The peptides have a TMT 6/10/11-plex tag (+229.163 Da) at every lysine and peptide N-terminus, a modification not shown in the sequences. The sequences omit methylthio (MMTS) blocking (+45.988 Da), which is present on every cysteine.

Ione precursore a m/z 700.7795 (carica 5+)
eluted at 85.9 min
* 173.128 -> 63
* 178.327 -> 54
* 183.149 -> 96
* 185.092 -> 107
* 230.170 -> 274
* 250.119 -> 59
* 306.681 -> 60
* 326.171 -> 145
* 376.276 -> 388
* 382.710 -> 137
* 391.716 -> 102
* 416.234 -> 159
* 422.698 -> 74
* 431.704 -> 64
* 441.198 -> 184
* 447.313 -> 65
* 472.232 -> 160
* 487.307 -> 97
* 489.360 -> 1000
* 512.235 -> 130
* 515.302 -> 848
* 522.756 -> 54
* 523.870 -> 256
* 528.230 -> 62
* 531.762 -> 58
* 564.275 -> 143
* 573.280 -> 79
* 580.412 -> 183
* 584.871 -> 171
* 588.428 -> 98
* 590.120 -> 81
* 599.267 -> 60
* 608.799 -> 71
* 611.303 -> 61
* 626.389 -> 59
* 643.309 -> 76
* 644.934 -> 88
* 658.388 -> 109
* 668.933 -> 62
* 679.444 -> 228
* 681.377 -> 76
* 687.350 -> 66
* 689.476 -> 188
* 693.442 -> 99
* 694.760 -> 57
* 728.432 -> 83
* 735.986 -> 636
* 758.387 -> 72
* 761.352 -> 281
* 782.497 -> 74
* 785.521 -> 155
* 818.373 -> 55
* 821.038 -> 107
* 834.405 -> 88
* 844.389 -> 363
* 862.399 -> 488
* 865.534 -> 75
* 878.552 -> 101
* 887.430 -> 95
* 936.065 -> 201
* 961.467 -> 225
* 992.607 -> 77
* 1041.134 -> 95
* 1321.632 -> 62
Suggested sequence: GEVPCTVTTASPLDDAVLS[Phospho]ELKTVLK, 0.99
Modifications: phosphorylation on S19 | Chemical formula: C142[13C]12H263N31[15N]3O50PS2 | Monoisotopic mass: 3498.8575 Da | Mass error: +1.0 ppm | Share of listed intensity explained: 73% | Cleavages seen: 14 of 25 | Protein's organism: Mus musculus | Order not shown by the fragments: G1-E2, P4-C5, T8-S11, P12-L18
Peak identities:
* 173.128 -> 63 = unassigned
* 178.327 -> 54 = unassigned
* 183.149 -> 96 = unassigned
* 185.092 -> 107 = internal SP
* 230.170 -> 274 = tag ion
* 250.119 -> 59 = unassigned
* 306.681 -> 60 = unassigned
* 326.171 -> 145 = internal EVP
* 376.276 -> 388 = y1
* 382.710 -> 137 = unassigned
* 391.716 -> 102 = unassigned
* 416.234 -> 159 = b2
* 422.698 -> 74 = unassigned
* 431.704 -> 64 = unassigned
* 441.198 -> 184 = internal PLDD
* 447.313 -> 65 = unassigned
* 472.232 -> 160 = unassigned
* 487.307 -> 97 = a3
* 489.360 -> 1000 = y2
* 512.235 -> 130 = internal PLDDA
* 515.302 -> 848 = b3
* 522.756 -> 54 = unassigned
* 523.870 -> 256 = y5^2
* 528.230 -> 62 = unassigned
* 531.762 -> 58 = unassigned
* 564.275 -> 143 = unassigned
* 573.280 -> 79 = unassigned
* 580.412 -> 183 = y6^2
* 584.871 -> 171 = unassigned
* 588.428 -> 98 = y3
* 590.120 -> 81 = unassigned
* 599.267 -> 60 = unassigned
* 608.799 -> 71 = unassigned
* 611.303 -> 61 = internal PLDDAV
* 626.389 -> 59 = unassigned
* 643.309 -> 76 = unassigned
* 644.934 -> 88 = y7^2
* 658.388 -> 109 = unassigned
* 668.933 -> 62 = unassigned
* 679.444 -> 228 = y8-H3PO4^2
* 681.377 -> 76 = unassigned
* 687.350 -> 66 = unassigned
* 689.476 -> 188 = y4
* 693.442 -> 99 = unassigned
* 694.760 -> 57 = unassigned
* 728.432 -> 83 = y8^2
* 735.986 -> 636 = y9-H3PO4^2
* 758.387 -> 72 = unassigned
* 761.352 -> 281 = b5
* 782.497 -> 74 = unassigned
* 785.521 -> 155 = y10-H3PO4^2
* 818.373 -> 55 = unassigned
* 821.038 -> 107 = y11-H3PO4^2
* 834.405 -> 88 = a6
* 844.389 -> 363 = b6-H2O
* 862.399 -> 488 = b6
* 865.534 -> 75 = unassigned
* 878.552 -> 101 = y12-H3PO4^2
* 887.430 -> 95 = unassigned
* 936.065 -> 201 = y13-H3PO4^2
* 961.467 -> 225 = b7
* 992.607 -> 77 = y14-H3PO4^2
* 1041.134 -> 95 = y15-H3PO4^2
* 1321.632 -> 62 = b11

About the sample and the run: Organism(s): Mus musculus. Sample details: strain: C57BL/6J; material: quadriceps muscle; extract: TiO2 phosphopeptide enrichment (acetyl-lysine flow-through); sex: male; mixed groups: young, aged, aged + Corylin, pooled reference. Proteolysis was carried out with trypsin. Analysis was carried out on Orbitrap Fusion Lumos.